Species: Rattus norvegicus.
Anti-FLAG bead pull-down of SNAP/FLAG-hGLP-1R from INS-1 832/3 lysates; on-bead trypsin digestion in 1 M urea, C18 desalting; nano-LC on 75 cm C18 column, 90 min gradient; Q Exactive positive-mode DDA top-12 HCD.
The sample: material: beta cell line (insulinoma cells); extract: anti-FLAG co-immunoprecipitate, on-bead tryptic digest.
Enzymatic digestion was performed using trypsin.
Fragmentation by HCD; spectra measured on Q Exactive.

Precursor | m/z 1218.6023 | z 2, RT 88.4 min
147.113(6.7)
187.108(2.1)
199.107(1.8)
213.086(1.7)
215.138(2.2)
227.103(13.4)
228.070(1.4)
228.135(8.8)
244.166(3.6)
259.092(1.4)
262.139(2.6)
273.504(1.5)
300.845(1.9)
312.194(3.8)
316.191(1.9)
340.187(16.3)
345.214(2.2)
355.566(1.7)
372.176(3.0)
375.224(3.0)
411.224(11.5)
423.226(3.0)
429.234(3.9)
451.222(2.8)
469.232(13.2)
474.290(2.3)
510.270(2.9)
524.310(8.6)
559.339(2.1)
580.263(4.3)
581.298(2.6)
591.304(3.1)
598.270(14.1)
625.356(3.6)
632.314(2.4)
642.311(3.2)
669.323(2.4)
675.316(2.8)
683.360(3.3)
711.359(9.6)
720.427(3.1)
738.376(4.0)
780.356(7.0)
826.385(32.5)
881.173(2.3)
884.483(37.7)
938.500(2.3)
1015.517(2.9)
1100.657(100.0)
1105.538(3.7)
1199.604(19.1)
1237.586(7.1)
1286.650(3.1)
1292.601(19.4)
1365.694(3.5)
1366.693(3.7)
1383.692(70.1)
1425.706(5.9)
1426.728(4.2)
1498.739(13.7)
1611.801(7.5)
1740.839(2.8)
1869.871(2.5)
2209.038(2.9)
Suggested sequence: VQPEIEELDPSPSMPGQQVLDK
Confidence: confident, 99%
Close rivals: none
Precursor mass error: +0.4 ppm
Bond coverage: 14 of 21
Protein match: Synaptotagmin-5 (Syt5, P47861)
Position in protein: 85-106
Taxon: Rattus norvegicus
Ion assignments: y1 147.113 | b2 228.135 | y2 262.139 | int(PEI) 340.187 | int(EIE) 372.176 | y3 375.224 | int(PEIE) 469.232 | y4 474.290 | int(PGQQV) 510.270 | y11-H2O++ 591.304 | int(PEIEE) 598.270 | int(PEIEEL) 711.359 | y8 884.483 | b8 938.500 | y9 1015.517 | y11 1199.604 | b11 1237.586 | y12 1286.650 | y13-H2O 1365.694 | y13-NH3 1366.693 | y13 1383.692 | y14 1498.739 | y15 1611.801 | y16 1740.839 | y17 1869.871 | y20 2209.038